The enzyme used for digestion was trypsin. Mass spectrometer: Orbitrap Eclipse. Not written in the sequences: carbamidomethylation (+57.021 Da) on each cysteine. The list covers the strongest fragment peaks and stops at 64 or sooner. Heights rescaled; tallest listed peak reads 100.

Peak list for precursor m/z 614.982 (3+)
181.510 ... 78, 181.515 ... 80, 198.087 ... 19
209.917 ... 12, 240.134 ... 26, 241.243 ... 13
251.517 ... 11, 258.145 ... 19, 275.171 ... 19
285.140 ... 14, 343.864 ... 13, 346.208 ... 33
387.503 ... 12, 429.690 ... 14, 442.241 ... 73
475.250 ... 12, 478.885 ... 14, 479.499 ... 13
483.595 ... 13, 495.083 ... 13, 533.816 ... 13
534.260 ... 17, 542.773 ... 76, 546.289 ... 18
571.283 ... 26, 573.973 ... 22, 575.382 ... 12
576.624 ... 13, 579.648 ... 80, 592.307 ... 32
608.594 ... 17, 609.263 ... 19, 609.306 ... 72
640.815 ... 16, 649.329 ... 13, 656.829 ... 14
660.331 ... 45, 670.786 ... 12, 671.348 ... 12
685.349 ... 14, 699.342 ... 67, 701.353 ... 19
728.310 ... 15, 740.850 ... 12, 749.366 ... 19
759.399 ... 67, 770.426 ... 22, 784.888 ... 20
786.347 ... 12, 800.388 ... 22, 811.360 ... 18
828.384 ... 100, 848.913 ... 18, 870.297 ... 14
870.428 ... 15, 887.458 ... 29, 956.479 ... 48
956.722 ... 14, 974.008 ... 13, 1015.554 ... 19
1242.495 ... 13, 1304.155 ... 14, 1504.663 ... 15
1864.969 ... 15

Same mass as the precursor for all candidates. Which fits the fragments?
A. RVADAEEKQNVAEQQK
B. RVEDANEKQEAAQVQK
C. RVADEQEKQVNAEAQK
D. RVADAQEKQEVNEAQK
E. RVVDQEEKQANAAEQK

Candidate C: RVADEQEKQVNAEAQK.

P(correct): 0.99
Fragment ions:
ion	m/z
y2+	275.171
y3+	346.208
y4+	475.250
y5+	546.289
y6+	660.331
y7+	759.399
y8+	887.458
y9+	1015.554
y12++	701.353
b4+	442.241
b5+	571.283
b6+	699.342
b7+	828.384
b8+	956.479
b9++	542.773
b10++	592.307
b11++	649.329
b13++	749.366
b14++	784.888
b15++	848.913
y2-NH3+	258.145
y8-NH3+	870.428
b7-NH3+	811.360
b9-NH3++	534.260
b11-NH3++	640.815
b13-NH3++	740.850
a6+	671.348
a7+	800.388
precursor-NH3+++	609.306